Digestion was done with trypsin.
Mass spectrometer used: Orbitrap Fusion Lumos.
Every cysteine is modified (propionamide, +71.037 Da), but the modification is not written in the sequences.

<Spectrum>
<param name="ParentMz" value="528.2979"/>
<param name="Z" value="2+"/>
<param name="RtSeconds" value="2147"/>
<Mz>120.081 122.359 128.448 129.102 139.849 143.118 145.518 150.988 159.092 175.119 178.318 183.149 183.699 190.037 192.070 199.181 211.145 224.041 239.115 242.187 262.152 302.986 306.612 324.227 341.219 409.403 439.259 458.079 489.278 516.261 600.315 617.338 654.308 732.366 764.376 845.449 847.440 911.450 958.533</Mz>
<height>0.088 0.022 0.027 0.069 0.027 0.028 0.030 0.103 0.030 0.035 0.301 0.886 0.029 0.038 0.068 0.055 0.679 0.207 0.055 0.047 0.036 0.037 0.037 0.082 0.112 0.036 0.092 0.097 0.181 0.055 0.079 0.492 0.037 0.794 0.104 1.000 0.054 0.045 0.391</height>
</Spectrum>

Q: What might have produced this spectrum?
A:
#1 PLIDQGGLSR, confident

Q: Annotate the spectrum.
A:
175.119: y1
262.152: y2
489.278: y5
617.338: y6
732.366: y7
845.449: y8
958.533: y9
211.145: b2
324.227: b3
439.259: b4
600.315: y6-NH3
183.149: a2

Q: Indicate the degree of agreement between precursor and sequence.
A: The theoretical value, m/z 528.2958, yields a relative error of +3.9 ppm.

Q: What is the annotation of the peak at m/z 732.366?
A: The ion observed at m/z 732.366 is y7. It represents the last 7 residues (DQGGLSR), charge 1+.

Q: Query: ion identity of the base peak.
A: That peak, m/z 845.449, is y8: the last 8 residues (IDQGGLSR), charge 1+.

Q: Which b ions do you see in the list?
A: b2, b3 and b4.